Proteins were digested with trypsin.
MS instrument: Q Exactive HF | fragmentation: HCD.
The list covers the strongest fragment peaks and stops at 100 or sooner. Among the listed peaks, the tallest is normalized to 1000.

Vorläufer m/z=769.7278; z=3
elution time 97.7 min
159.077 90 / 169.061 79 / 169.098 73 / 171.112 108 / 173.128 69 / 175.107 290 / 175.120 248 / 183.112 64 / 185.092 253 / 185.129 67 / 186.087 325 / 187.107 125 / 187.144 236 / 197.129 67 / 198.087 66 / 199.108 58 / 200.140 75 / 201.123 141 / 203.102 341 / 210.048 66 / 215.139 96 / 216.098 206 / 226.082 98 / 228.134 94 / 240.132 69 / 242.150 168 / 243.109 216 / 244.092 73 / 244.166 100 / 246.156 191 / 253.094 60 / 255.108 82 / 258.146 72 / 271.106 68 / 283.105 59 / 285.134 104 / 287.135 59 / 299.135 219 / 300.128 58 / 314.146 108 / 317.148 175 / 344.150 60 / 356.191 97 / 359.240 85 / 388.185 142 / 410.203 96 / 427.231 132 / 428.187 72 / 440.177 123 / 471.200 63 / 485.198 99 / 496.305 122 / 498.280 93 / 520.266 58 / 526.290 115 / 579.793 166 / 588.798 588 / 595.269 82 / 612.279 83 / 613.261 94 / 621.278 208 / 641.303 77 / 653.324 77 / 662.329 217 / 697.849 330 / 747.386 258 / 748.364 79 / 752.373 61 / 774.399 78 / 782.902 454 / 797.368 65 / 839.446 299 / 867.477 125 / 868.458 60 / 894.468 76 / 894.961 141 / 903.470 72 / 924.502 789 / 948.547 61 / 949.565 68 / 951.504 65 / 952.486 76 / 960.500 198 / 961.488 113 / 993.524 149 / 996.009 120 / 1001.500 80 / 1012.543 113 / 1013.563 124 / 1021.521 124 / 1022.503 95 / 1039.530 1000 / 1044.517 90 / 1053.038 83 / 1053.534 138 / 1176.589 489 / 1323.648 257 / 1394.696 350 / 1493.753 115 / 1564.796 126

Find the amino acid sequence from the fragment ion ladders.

The uncharged mass of the precursor at m/z 769.7278 (3+) is 2306.162 Da.

Series: y; read from: C-terminus; start: water plus a proton (19.018):
y1 175.120: +156.102 = R
y2 246.156: +71.036 = A
y3 359.240: +113.084 = L/I
y4 496.305: +137.065 = H
y 867.477: +371.172 = a gap that this step does not resolve
y 924.502: +57.025 = G
y 1039.530: +115.028 = a mass that would fit D
y 1176.589: +137.059 = H
y 1323.648: +147.059 = F
y 1394.696: +71.048 = A
y 1493.753: +99.057 = V
y 1564.796: +71.043 = A
From the end of the y ladder to the whole peptide (MH+): 742.37 = a gap that this step does not resolve

b ions in order from the N-terminus, measured from a proton (1.007):
b2 203.102: +202.095 = a gap consistent with A + M, or T + T
b3 317.148: +114.046 = N
b4 388.185: +71.037 = A

From b 388.185, y 1564.796 and the neutral mass: 355.20 = a gap that this step does not resolve

What the steps support is [gap 202.095]NA[gap 355.20]AVAFH[gap 115.028]G[gap 371.172]HLAR; they leave the rest open. I and L are not distinguished.

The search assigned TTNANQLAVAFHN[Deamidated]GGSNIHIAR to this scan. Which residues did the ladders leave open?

202.095: TT, 202.095 by calculation
355.20: NQL, 355.186 by calculation
115.028: N[Deamidated], 115.027 by calculation
371.172: GSNI, 371.180 by calculation
Peptide mass: 2306.152 Da (calculated).

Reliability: very strong, 99%
Marked peaks:
171.11 AV internal
175.11 a2
175.12 y1
185.09 b2-H2O
185.13 LA internal
186.09 NA internal
198.09 TN-H2O internal
200.14 NI-CO internal
203.10 b2
216.10 TN internal
228.13 NI internal
242.15 QL internal
243.11 NQ internal
246.16 y2
253.09 HN[Deamidated] internal
285.13 FH internal
287.14 TNA internal
299.14 b3-H2O
300.13 NAN internal
314.15 ANQ internal
317.15 b3
356.19 NQL internal
359.24 y3
388.19 b4
427.23 ANQL internal
428.19 NANQ internal
471.20 AFHN[Deamidated] internal
485.20 b5-NH3
496.31 y4
520.27 y10++
579.79 y11-H2O++
588.80 y11++
612.28 b6-H2O
613.26 b6-NH3
653.32 y12-H2O++
662.33 y12++
697.85 y13++
747.39 y14++
774.40 y15-NH3++
782.90 y15++
797.37 b8-NH3
839.45 y16++
867.48 y8
894.47 y17-H2O++
894.96 y17-NH3++
903.47 y17++
924.50 y9
951.50 y18-H2O++
960.50 y18++
996.01 y19++
1021.52 y10-H2O
1022.50 y10-NH3
1039.53 y10
1044.52 y20-NH3++
1053.04 y20++
1053.53 y20++ 13C
1176.59 y11
1323.65 y12
1394.70 y13
1493.75 y14
1564.80 y15